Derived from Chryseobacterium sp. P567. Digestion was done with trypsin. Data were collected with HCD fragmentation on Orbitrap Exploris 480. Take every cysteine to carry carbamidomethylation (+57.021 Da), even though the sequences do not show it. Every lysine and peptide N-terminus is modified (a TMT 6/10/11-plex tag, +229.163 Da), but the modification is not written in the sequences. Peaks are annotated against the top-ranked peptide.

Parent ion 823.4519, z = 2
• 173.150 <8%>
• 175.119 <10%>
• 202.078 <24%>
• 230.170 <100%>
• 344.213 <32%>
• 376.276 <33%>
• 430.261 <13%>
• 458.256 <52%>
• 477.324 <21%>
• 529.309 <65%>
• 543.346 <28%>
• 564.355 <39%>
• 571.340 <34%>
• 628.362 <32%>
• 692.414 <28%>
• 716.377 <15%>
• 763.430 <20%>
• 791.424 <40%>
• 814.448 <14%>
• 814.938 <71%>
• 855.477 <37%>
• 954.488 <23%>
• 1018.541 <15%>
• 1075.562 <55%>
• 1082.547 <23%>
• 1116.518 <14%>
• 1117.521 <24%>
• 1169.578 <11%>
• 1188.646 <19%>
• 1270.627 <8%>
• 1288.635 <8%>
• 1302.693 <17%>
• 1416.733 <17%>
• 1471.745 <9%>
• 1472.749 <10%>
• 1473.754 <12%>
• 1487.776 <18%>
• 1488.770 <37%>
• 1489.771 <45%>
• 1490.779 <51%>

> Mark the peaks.
y(1) 376.276, y(2) 477.324, y(3) 564.355, y(4) 692.414, y(5) 855.477, y(6) 1018.541, y(7) 1075.562, y(8) 1188.646, y(9) 1302.693, b(1) 344.213, b(2) 458.256, b(3) 571.340, b(4) 628.362, b(5) 791.424, b(6) 954.488, b(7) 1082.547, b(8) 1169.578, b(9) 1270.627, a(2) 430.261, a(3) 543.346, a(5) 763.430, precursor-H2O++ 814.448, precursor-NH3++ 814.938, cleaved tag 230.170

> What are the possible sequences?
{"NNLGYYQSTK": "99%"}

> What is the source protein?
Alpha-2-macroglobulin domain-containing protein (EU348_02905, A0A411DIF3, Chryseobacterium indologenes), residues 1910 to 1919 (other genes whose proteins hold it: 3).

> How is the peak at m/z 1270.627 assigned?
The peak at m/z 1270.627 belongs to b(9), i.e. the first 9 residues (NNLGYYQST), charge 1+.

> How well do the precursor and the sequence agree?
Calc. m/z 823.4511, error +0.9 ppm.

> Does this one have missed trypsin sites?
No missed cleavages.